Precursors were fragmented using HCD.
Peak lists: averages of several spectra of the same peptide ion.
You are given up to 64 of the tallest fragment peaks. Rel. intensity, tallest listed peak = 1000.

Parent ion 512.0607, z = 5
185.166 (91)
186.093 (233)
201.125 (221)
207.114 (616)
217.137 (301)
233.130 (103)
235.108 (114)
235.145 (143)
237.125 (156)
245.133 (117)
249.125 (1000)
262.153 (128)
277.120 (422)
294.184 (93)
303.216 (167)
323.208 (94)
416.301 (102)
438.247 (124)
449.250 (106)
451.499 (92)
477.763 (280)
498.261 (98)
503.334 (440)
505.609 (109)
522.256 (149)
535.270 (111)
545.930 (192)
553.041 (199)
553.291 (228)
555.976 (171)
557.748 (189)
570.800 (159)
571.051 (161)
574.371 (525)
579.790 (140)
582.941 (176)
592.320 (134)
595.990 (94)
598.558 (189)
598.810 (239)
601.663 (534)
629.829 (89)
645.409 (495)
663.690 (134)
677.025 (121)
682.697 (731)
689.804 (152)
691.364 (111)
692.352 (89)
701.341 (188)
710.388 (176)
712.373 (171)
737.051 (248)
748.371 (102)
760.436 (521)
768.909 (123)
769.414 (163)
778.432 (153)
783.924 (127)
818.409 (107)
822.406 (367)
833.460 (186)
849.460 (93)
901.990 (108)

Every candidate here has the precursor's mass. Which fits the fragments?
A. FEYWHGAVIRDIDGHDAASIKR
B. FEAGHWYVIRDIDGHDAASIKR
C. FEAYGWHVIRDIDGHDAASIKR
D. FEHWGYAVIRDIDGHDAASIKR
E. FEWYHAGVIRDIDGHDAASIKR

Answer: C

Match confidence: 0.99
What each peak is:
* 201.125 = int. SI
* 207.114 = int. AY-CO
* 235.108 = int. AY
* 249.125 = a2
* 277.120 = b2
* 303.216 = y2
* 323.208 = y6(2+)
* 416.301 = y3
* 449.250 = y8(2+)
* 477.763 = y9(2+)
* 503.334 = y4
* 555.976 = y15(3+)
* 574.371 = y5
* 601.663 = y16(3+)
* 645.409 = y6
* 663.690 = y17(3+)
* 682.697 = y18(3+)
* 737.051 = y19(3+)
* 760.436 = y7
* 783.924 = y14(2+)
* 833.460 = y15(2+)
* 901.990 = y16(2+)